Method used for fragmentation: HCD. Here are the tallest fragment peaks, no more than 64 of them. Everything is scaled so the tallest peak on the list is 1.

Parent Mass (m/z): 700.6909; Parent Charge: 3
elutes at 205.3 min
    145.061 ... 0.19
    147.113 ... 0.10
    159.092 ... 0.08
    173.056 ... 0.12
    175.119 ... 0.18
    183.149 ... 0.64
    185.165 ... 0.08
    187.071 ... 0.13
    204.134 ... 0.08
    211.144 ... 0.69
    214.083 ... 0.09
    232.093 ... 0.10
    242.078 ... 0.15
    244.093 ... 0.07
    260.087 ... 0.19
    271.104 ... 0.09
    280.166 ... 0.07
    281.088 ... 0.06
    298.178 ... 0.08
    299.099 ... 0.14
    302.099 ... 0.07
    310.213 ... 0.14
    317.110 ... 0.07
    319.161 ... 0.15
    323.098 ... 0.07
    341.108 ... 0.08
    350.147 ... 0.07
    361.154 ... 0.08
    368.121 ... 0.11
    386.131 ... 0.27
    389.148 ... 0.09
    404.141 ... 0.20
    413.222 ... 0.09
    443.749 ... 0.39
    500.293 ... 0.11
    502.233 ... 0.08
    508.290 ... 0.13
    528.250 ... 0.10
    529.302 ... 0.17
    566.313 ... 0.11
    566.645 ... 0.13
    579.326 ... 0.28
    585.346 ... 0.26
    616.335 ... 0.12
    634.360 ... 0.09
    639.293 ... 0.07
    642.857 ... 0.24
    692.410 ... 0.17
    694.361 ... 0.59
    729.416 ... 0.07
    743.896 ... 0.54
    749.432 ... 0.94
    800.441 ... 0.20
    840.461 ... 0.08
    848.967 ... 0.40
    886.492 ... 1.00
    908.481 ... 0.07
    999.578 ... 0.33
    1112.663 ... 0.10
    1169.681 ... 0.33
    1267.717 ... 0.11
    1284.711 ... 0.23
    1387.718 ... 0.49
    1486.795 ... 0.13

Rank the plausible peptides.
DSGSPLVC[+57.0215]N[+0.9840]GLIHGIASFVR
Probability correct: 99%

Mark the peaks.
175.119 -> y1; 508.290 -> y4; 579.326 -> y5; 692.410 -> y6; 749.432 -> y7; 886.492 -> y8; 443.749 -> y8++; 999.578 -> y9; 500.293 -> y9++; 1112.663 -> y10; 1169.681 -> y11; 585.346 -> y11++; 1284.711 -> y12; 642.857 -> y12++; 260.087 -> b3; 242.078 -> b3-H2O; 232.093 -> a3; 280.166 -> internal-SPL-H2O; 298.178 -> internal-SPL; 310.213 -> internal-PLV

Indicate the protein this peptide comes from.
Neutrophil elastase (ELANE, P08246), residues 201 to 220.

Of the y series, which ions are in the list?
y1, y4, y5, y6, y7, y8, y9, y10, y11 and y12.

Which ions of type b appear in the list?
b3.

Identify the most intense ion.
For m/z 886.492, the assignment is y8: the last 8 residues (HGIASFVR), charge 1+.